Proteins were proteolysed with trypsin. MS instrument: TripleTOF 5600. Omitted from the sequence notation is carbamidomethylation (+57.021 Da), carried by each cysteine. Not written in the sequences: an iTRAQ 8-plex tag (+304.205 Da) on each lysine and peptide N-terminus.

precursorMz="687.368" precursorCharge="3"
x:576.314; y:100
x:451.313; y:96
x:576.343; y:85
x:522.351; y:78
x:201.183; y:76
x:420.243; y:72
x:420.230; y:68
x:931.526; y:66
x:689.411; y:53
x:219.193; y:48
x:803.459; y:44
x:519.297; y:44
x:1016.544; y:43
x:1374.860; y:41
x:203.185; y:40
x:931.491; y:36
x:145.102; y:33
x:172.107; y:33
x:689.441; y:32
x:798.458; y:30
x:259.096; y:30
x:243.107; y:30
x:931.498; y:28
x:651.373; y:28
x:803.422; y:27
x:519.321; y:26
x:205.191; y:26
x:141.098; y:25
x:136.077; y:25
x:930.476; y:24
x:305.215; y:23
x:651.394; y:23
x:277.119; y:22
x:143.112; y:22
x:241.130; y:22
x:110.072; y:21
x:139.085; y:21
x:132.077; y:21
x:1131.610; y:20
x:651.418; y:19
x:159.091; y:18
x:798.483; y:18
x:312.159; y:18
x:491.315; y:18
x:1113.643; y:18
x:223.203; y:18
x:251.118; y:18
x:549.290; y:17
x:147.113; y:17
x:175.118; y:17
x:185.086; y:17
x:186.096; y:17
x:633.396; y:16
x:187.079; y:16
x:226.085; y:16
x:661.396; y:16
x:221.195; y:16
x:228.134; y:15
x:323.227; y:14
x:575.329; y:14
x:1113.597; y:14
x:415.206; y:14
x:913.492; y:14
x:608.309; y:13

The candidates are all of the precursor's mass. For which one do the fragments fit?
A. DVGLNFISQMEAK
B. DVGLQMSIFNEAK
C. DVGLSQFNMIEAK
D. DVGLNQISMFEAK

D fits best. b and y ions that find a matching peak: 6 for A, 5 for B, 5 for C and 10 for D.

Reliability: 99%
Fragment matches: 451.313 is y1+; 522.351 is y2+; 420.243 is b1+; 931.526 is b6+; 689.411 is b4+; 803.459 is b5+; 519.297 is b2+; 1016.544 is y6+; 798.458 is y4+; 651.394 is y3+; 1131.610 is b8+; 491.315 is a2+; 633.396 is y3-H2O+; 1113.597 is b8-H2O+; 913.492 is b6-H2O+